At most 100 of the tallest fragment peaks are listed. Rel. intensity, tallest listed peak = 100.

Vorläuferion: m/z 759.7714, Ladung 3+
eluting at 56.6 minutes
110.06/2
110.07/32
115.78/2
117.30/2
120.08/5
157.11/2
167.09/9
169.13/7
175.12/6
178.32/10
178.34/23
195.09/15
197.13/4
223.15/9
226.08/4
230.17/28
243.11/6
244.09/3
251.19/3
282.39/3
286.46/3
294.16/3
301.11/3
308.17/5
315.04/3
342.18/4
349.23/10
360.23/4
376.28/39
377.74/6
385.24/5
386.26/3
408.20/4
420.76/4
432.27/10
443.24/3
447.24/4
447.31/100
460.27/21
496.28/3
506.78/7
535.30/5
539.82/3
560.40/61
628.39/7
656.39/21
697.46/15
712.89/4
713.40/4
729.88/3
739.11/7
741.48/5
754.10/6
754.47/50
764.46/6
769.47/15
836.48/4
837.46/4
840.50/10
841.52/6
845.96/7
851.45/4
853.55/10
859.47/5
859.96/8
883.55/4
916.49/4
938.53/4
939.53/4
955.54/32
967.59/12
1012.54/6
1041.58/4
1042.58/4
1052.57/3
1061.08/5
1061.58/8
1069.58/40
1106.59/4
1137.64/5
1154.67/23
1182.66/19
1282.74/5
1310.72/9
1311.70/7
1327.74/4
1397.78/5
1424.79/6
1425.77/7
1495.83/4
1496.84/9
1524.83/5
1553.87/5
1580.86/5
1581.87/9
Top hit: RFGVPVIADGGIQNVGHIAK[TMT6plex]
Probability correct: 99%
Chemical formula: C100[13C]4H170N29[15N]O27
Calculated mass: 2276.2956 Da
Matched intensity: 74%
Backbone bonds with an ion: 15 of 19
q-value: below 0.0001
Observed mass: 2276.292 Da
Fragment ions: y2 = 447.31; y3 = 560.40; y5 = 754.47; b11 = 1069.58; y1 = 376.28; b9 = 955.54; H immonium = 110.07; tag ion = 230.17; a12 = 1154.67; b4 = 460.27; b6 = 656.39; b12 = 1182.66; y4 = 697.46; int. GH = 195.09; b7 = 769.47; y7 = 967.59; a4 = 432.27; y4++ = 349.23; b8 = 840.50; y6 = 853.55; int. GH-CO = 167.09; b13 = 1310.72; b16 M+1 = 1581.87; a6 = 628.39; b10++ = 506.78; int. VP-CO = 169.13; int. QN = 243.11; y5++ = 377.74; p-NH3+++ = 754.10; a7 = 741.48; int. GHI = 308.17; b16 = 1580.86; F immonium = 120.08; b7++ = 385.24; b17++ = 859.47; b11++ = 535.30; b14++ = 712.89; int. VP = 197.13; int. NVGH = 408.20; b8++ = 420.76; int. QNV = 342.18; y8-NH3++ = 539.82; int. ADGG = 301.11; b4-NH3 = 443.24; int. ADG = 244.09; int. VGH = 294.16; int. PVIAD = 496.28

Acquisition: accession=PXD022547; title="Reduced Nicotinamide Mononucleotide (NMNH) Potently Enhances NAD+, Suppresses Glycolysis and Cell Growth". Sample from Homo sapiens. The sample: material: cultured cells. For digestion, trypsin was used. Fragmentation was carried out by HCD, with Orbitrap Fusion Lumos as the instrument.